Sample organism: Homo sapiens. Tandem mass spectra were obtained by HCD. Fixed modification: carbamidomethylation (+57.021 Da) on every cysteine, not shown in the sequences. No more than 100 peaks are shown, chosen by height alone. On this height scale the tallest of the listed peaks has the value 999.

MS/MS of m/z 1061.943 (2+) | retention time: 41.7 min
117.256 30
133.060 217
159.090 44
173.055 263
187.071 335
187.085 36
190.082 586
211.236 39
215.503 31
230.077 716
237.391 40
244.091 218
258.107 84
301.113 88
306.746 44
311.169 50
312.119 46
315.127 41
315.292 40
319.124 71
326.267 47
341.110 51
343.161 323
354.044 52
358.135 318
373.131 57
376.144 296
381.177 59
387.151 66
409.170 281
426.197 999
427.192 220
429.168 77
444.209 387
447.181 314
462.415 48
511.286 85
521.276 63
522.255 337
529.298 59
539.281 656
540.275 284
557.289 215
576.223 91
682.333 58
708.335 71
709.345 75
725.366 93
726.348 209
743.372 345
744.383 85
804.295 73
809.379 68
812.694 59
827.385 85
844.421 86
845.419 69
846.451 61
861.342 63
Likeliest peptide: DNLTLWTSDQQDEEAGEGN isolated at M+1 [85%]
Modified residues: none
Elemental formula: C86H128N24O39
Bonds covered: 12 of 18
Protein: 14-3-3 protein eta (YWHAH, Q04917)
Stretches of unproven order: D1-N2, S8-E13
Annotation:
133.060: y1
159.090: imm W
173.055: y2-NH3
187.071: int(GE)
190.082: y2
230.077: b2
244.091: int(DQ)
258.107: int(EAG)
301.113: y3-H2O
315.127: int(AGEG)
319.124: y3
343.161: b3
358.135: y4-H2O
376.144: y4
387.151: int(EEAG)
426.197: b4-H2O
429.168: y5-H2O
444.209: b4
447.181: y5
529.298: a5
539.281: b5-H2O
557.289: b5
576.223: y6
725.366: b6-H2O
726.348: b6-NH3
743.372: b6
827.385: b7-NH3
844.421: b7
845.419: b7 iso1